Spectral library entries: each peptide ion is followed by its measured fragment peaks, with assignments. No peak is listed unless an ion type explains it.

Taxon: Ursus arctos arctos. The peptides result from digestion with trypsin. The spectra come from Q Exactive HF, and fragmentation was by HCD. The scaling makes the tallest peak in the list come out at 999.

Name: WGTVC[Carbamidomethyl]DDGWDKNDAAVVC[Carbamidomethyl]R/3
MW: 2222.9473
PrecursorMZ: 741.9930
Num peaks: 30
159.092 999 imm. W
173.129 130 int. TV-28
175.120 207 y1
201.125 87 int. TV
244.107 207 b2
318.125 102 y2-17
327.146 143 b3-18
335.151 189 y2
345.158 210 b3
391.092 110 int. C[Carbamidomethyl]DD
434.219 405 y3
516.769 119 y9^2
533.289 362 y4
604.327 464 y5
675.363 645 y6
695.831 278 y12^2
753.350 189 y13^2
790.390 379 y7
810.859 170 y14^2
882.359 123 y15-17^2
890.876 590 y15^2
904.434 678 y8
940.414 204 y16^2
990.934 127 y17^2
1010.439 84 y18-18^2
1010.937 124 y18-17^2
1019.445 374 y18^2
1032.533 321 y9
1147.561 340 y10
1390.648 128 y12
Estimated confidence: 99%

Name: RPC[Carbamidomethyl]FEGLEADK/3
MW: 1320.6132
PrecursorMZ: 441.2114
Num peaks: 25
102.055 355 imm. E
120.081 999 imm. F
129.102 307 y1-18
130.086 170 y1-17
143.118 226 int. GL-28
147.113 266 y1
171.113 145 int. GL
207.600 227 b3^2
254.161 577 b2
262.140 310 y2
300.155 82 int. EGL
333.177 327 y3
414.191 545 b3
444.209 273 y4-18
462.219 343 y4
533.266 430 a4
561.260 334 b4
575.304 78 y5
632.325 426 y6
662.307 91 a5
690.304 115 b5
719.329 98 a6
743.359 109 y7-18
747.325 362 b6
761.367 67 y7
Estimated confidence: 99%